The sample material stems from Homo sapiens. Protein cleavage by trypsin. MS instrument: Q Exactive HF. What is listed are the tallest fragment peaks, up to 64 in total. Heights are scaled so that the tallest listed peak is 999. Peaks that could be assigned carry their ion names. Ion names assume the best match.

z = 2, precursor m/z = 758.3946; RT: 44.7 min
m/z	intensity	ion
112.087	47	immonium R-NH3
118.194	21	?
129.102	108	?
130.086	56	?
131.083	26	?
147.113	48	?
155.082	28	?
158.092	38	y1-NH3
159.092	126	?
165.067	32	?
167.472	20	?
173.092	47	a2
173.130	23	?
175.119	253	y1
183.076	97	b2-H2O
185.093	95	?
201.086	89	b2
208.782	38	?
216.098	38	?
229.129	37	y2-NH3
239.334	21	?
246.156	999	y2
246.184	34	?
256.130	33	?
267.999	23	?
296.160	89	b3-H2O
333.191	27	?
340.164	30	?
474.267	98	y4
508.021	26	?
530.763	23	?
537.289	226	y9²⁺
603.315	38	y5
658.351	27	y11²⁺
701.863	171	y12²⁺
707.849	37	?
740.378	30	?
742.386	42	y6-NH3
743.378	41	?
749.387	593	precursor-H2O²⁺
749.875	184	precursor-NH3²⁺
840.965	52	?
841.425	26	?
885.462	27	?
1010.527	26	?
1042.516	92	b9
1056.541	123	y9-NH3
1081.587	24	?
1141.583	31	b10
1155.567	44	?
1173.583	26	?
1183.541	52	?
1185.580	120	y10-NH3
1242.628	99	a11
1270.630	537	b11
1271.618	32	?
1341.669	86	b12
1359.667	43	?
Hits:
1. (+42.01)-ASLENSLREVEAR	strong
Modifications: acetylation on the N-terminus | Error: +3.8 ppm | Cleavages seen: 8 of 12 | Organism: Homo sapiens | Measured neutral mass: 1514.775 Da